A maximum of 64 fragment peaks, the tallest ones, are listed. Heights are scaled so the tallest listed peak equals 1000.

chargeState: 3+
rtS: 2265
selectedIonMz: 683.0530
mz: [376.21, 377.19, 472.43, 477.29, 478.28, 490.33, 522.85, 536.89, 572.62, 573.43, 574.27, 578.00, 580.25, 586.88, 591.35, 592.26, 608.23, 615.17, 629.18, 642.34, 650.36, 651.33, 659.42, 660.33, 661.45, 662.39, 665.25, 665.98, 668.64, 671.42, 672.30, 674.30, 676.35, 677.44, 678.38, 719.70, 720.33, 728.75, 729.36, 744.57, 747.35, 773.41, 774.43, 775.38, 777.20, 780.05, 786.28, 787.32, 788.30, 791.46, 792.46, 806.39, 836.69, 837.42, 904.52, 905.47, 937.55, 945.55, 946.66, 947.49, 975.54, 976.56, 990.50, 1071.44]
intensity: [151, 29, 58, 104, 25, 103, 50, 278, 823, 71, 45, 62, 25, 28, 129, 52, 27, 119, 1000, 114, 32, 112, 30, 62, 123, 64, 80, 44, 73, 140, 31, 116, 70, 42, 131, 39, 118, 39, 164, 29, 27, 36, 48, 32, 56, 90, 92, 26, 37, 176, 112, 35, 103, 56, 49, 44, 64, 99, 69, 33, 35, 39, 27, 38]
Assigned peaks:
* 629.18 = b10(2+)
* 572.62 = b9(2+)
* 536.89 = b8(2+)
* 791.46 = y5
* 729.36 = b12(2+)
* 376.21 = y1
* 678.38 = y4
* 591.35 = y3
* 661.45 = y4-NH3
* 720.33 = b12-H2O(2+) or b12-NH3(2+)
* 792.46 = y5 13C
* 477.29 = y2
* 836.69 = b14(2+)
* 786.28 = b13(2+)
* 662.39 = y4-NH3 13C
* 660.33 = y4-H2O
* 472.43 = b7(2+)
* 592.26 = y3 13C
* 904.52 = y6
* 774.43 = y5-NH3
* 773.41 = y5-H2O
* 975.54 = y7
* 806.39 = b6
* 377.19 = y1 13C
* 478.28 = y2 13C
Peptide call: (tmt)-TVSTTSHEAILSNTK(tmt) (prob. 0.99)
Mods: a TMT 6/10/11-plex tag on the N-terminus and a TMT 6/10/11-plex tag on K15; Chemical formula: C82[13C]8H153N21[15N]2O30; Calculated monoisotopic mass: 2046.1363 Da; Precursor error: +0.4 ppm; Intensity explained: 64%; Organism: Homo sapiens; Observed mass: 2046.137 Da; Residues whose order the peaks leave open: T1-S6

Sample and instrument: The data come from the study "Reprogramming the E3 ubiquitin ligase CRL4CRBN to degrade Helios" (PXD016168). The biological material was derived from Homo sapiens. The sample: run type: fraction series; strain: Jurkat; material: cells; health: T-cell acute lymphoblastic leukemia cell line; time: 4 hours; tmt channels: vehicle (DMSO) x3, ALV1 1 µM, ALV2 1 µM; fraction: 1. Enzyme used for proteolysis: trypsin. The measurements used Orbitrap Fusion Lumos as the mass spectrometer and CID for fragmentation. Fragment m/z values are accurate only to about 0.5.